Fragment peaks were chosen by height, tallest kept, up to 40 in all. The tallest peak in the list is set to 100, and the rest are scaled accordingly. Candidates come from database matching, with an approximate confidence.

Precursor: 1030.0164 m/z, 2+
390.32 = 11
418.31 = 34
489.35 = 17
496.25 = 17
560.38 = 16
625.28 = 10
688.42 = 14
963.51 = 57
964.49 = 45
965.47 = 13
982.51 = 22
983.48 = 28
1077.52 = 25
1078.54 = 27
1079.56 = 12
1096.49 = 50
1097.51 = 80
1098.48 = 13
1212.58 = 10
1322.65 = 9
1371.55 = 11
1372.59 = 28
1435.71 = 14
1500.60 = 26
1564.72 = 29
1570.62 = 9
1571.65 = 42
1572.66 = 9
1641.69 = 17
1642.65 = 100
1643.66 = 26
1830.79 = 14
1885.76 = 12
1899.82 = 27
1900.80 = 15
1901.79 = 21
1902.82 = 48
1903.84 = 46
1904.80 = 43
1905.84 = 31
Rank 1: [+304.2071]-IAAQC[+57.0215]DNPFLESAYR
Estimated probability: 0.99
Not ruled out: nothing close
Chemical formula: C84[13C]7H140N22[15N]2O28S; Monoisotopic mass: 2058.0165 Da; Cleavages seen: 8 of 14; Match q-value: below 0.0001; From protein: Transcriptional regulator, GntR family (KY5_7941, A0A291QMM7); Location: 146-160; Species: Streptomyces formicae
Peaks accounted for:
963.51,b6
1096.49,y9
418.31,b1
1078.54,y9-H2O
1077.52,b7
982.51,y8
1641.69,y14
489.35,b2
496.25,y4
560.38,b3
688.42,b4
1371.55,y11
390.32,a1
625.28,y5
1570.62,y13

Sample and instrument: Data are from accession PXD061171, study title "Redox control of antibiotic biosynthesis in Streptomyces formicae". Sampled organism(s): Streptomyces formicae. The proteins were cleaved with trypsin. The instrument was Orbitrap Eclipse, and the fragmentation method was CID. MS2 resolution: low (0.5 m/z tolerance).